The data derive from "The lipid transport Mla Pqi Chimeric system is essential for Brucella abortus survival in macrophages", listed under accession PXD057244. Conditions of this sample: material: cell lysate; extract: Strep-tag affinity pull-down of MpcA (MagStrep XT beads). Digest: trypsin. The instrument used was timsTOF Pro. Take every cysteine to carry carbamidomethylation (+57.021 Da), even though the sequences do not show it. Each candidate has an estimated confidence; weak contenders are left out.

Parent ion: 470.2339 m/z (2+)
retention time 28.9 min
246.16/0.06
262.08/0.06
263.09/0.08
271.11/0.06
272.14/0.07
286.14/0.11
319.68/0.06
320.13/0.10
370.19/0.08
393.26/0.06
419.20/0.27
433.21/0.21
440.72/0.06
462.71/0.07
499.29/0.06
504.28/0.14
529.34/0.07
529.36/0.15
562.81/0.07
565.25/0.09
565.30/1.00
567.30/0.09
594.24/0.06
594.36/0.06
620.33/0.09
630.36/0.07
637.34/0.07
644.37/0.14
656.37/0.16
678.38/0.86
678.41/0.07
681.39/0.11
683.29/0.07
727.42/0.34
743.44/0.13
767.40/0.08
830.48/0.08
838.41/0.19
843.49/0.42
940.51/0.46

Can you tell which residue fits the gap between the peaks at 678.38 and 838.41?
gap=160.03; residue=cysteine (C) with carbamidomethylation; residue mass=160.03

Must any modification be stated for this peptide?
No, there is none to report.

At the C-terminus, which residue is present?
K, that is, lysine.

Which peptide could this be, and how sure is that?
TCIGDFVK
Confidence in the match: 0.99
Competing matches: none close

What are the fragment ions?
b2 = 262.08, internal-IGD = 286.14, internal-GDF = 320.13, y3 = 393.26, y5 = 565.30, y6 = 678.38, y7 = 838.41

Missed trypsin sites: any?
It has none.

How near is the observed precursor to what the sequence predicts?
Referenced to the computed m/z of 470.2339, the error is +0.1 ppm.

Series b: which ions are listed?
b2.